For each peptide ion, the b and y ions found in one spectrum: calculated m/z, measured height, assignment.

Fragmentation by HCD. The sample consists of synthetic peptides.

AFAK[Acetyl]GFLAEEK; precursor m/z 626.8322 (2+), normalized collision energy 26
147.113 (I=5) = y1
219.113 (I=40) = b2
276.155 (I=10) = y2
290.150 (I=11) = b3
389.218 (I=6) = b7++
405.198 (I=6) = y3
460.255 (I=14) = b4
476.235 (I=14) = y4
482.261 (I=18) = y8++
517.277 (I=3) = b5
517.779 (I=45) = y9++
589.319 (I=12) = y5
591.314 (I=16) = y10++
664.345 (I=3) = b6
736.388 (I=13) = y6
777.429 (I=3) = b7
793.409 (I=100) = y7
848.466 (I=2) = b8
963.515 (I=36) = y8
977.509 (I=3) = b9
1034.552 (I=63) = y9
1106.552 (I=1) = b10

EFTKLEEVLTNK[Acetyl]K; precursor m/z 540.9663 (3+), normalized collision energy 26
266.658 (I=5) = y4++
277.118 (I=2) = b2
317.218 (I=7) = y2
323.200 (I=17) = y5++
372.734 (I=2) = y6++
431.261 (I=18) = y3
532.309 (I=100) = y4
622.366 (I=4) = y10++
645.393 (I=65) = y5
672.890 (I=21) = y11++
744.461 (I=10) = y6
746.424 (I=4) = y12++
748.388 (I=1) = b6
873.504 (I=4) = y7
877.430 (I=13) = b7
976.499 (I=11) = b8
1115.631 (I=2) = y9

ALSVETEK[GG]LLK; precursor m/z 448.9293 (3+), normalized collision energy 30
147.113 (I=42) = y1
185.128 (I=48) = b2
260.197 (I=26) = y2
272.160 (I=8) = b3
371.229 (I=1) = b4
373.281 (I=18) = y3
423.258 (I=5) = y6++
487.779 (I=7) = y7++
500.271 (I=2) = b5
537.314 (I=8) = y8++
580.830 (I=12) = y9++
615.419 (I=28) = y4
637.372 (I=2) = y10++
744.461 (I=23) = y5
845.509 (I=61) = y6
974.552 (I=100) = y7
1073.620 (I=4) = y8
1160.652 (I=2) = y9

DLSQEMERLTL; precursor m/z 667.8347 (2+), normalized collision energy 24
132.102 (I=29) = y1
229.118 (I=59) = b2
233.150 (I=65) = y2
316.150 (I=20) = b3
346.234 (I=11) = y3
444.209 (I=8) = b4
495.221 (I=63) = b8++
502.335 (I=24) = y4
510.263 (I=12) = y8++
551.763 (I=26) = b9++
553.779 (I=46) = y9++
573.251 (I=22) = b5
602.287 (I=100) = b10++
631.377 (I=27) = y5
704.292 (I=6) = b6
762.418 (I=50) = y6
891.460 (I=49) = y7
989.436 (I=22) = b8
1019.519 (I=24) = y8
1102.520 (I=47) = b9
1106.551 (I=38) = y9
1203.567 (I=11) = b10

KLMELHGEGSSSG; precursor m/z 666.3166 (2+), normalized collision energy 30
163.071 (I=100) = y2
242.186 (I=44) = b2
250.103 (I=47) = y3
337.135 (I=9) = y4
373.227 (I=25) = b3
376.710 (I=9) = b6++
394.157 (I=22) = y5
405.221 (I=9) = b7++
469.742 (I=37) = b8++
498.253 (I=50) = b9++
502.269 (I=22) = b4
523.199 (I=9) = y6
541.769 (I=81) = b10++
580.221 (I=59) = y7
585.285 (I=75) = b11++
602.269 (I=12) = y12++
615.353 (I=37) = b5
628.801 (I=47) = b12++
717.280 (I=75) = y8
752.412 (I=81) = b6
809.434 (I=12) = b7
830.364 (I=31) = y9
938.476 (I=28) = b8
959.406 (I=22) = y10
995.498 (I=19) = b9
1082.530 (I=25) = b10
1090.447 (I=75) = y11
1169.562 (I=9) = b11
1203.531 (I=22) = y12

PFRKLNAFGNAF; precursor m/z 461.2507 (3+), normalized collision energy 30
166.086 (I=100) = y1
237.123 (I=9) = y2
245.128 (I=2) = b2
401.230 (I=4) = b3
414.248 (I=8) = b7++
487.782 (I=17) = b8++
491.261 (I=5) = y9++
516.293 (I=17) = b9++
569.312 (I=1) = y10++
573.314 (I=38) = b10++
608.833 (I=21) = b11++
642.409 (I=1) = b5
756.452 (I=3) = b6
827.489 (I=4) = b7
974.557 (I=1) = b8
981.515 (I=2) = y9
1031.578 (I=1) = b9

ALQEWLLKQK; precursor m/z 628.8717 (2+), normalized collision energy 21
147.113 (I=23) = y1
185.128 (I=20) = b2
275.171 (I=34) = y2
313.187 (I=19) = b3
403.266 (I=42) = y3
442.230 (I=28) = b4
516.350 (I=26) = y4
536.811 (I=100) = y8++
593.353 (I=23) = y9++
741.393 (I=29) = b6
815.514 (I=39) = y6
854.477 (I=39) = b7
944.556 (I=57) = y7
982.572 (I=9) = b8
1072.615 (I=25) = y8
1110.631 (I=31) = b9

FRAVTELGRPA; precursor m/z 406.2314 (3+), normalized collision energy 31
172.108 (I=2) = y3++
187.108 (I=19) = y2
188.111 (I=2) = b3++
257.161 (I=4) = y5++
288.169 (I=3) = b5++
304.177 (I=9) = b2
343.209 (I=3) = y3
375.214 (I=13) = b3
400.230 (I=100) = y4
474.282 (I=25) = b4
513.314 (I=59) = y5
515.793 (I=1) = b9++
575.330 (I=17) = b5
642.357 (I=18) = y6
704.373 (I=41) = b6
743.405 (I=3) = y7

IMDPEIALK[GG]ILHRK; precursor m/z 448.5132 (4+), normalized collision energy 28
147.113 (I=2) = y1
245.132 (I=3) = b2
303.214 (I=5) = y2
341.226 (I=1) = y7+++
360.159 (I=14) = b3
364.905 (I=5) = y8+++
402.600 (I=3) = y9+++
440.273 (I=8) = y3
454.793 (I=17) = y6++
457.212 (I=8) = b4
477.965 (I=30) = y11+++
511.335 (I=41) = y7++
516.307 (I=4) = y12+++
546.854 (I=100) = y8++
553.357 (I=8) = y4
586.254 (I=28) = b5
603.396 (I=36) = y9++
666.441 (I=10) = y5
667.917 (I=7) = y10++
699.338 (I=6) = b6
716.443 (I=18) = y11++
770.375 (I=1) = b7
773.957 (I=5) = y12++
908.579 (I=3) = y6